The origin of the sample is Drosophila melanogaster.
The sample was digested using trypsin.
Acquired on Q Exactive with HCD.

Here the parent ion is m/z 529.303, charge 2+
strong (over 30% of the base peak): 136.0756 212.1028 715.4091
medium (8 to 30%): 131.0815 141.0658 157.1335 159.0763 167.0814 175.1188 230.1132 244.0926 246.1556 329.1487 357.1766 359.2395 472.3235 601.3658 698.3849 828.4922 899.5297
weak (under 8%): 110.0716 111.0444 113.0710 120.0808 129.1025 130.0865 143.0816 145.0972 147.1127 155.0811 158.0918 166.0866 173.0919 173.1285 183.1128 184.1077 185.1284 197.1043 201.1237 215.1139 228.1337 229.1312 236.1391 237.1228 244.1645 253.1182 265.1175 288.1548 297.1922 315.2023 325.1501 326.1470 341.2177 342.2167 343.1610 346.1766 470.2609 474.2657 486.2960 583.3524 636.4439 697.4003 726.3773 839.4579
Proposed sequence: GTAINELIAR (secure, 99%)
Modified residues: none | Calculated mass: 1056.5928 Da | Explained intensity: 71% | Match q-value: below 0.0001 | Species: Drosophila melanogaster | Precursor neutral mass: 1056.591 Da | Order not fixed by the main ion series: G1-T2
Labelled peaks:
ion	m/z
y6+	715.4091
b3-H2O+	212.1028
y7+	828.4922
y4+	472.3235
b2-H2O+	141.0658
y5+	601.3658
int. AI-CO	157.1335
y8+	899.5297
y1+	175.1188
y3+	359.2395
y2+	246.1556
b3+	230.1132
int. INE	357.1766
a2+	131.0815
b2+	159.0763
int. NE	244.0926
y6-NH3+	698.3849
int. AI	185.1284
y3-NH3+	342.2167
y2-NH3+	229.1312
int. INEL	470.2609
int. TA-H2O	155.0811
int. IN	228.1337
int. TA	173.0919
y5-H2O+	583.3524
y1-NH3+	158.0918
y6-H2O+	697.4003
int. TA-CO	145.0972